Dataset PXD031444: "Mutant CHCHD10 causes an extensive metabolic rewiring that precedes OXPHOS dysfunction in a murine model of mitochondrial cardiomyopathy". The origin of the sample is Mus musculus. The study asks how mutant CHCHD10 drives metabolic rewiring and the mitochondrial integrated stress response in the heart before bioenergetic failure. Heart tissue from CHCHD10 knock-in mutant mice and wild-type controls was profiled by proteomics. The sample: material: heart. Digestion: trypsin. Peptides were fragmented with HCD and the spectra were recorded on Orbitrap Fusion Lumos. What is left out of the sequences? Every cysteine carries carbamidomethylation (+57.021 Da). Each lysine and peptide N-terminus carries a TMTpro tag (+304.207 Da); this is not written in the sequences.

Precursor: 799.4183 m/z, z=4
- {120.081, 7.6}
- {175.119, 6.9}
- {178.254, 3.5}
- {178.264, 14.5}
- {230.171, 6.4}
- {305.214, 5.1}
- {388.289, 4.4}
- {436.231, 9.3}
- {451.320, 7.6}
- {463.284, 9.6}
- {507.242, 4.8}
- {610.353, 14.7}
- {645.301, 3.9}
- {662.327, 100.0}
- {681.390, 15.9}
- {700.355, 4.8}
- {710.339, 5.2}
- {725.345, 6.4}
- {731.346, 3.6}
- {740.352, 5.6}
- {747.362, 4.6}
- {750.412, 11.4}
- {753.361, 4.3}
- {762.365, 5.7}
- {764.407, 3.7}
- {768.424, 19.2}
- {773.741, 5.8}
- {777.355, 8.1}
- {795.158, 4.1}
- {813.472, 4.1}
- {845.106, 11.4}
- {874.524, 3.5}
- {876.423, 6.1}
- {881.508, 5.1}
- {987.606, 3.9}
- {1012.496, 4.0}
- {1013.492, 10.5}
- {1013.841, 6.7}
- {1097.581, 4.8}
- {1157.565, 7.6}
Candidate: none found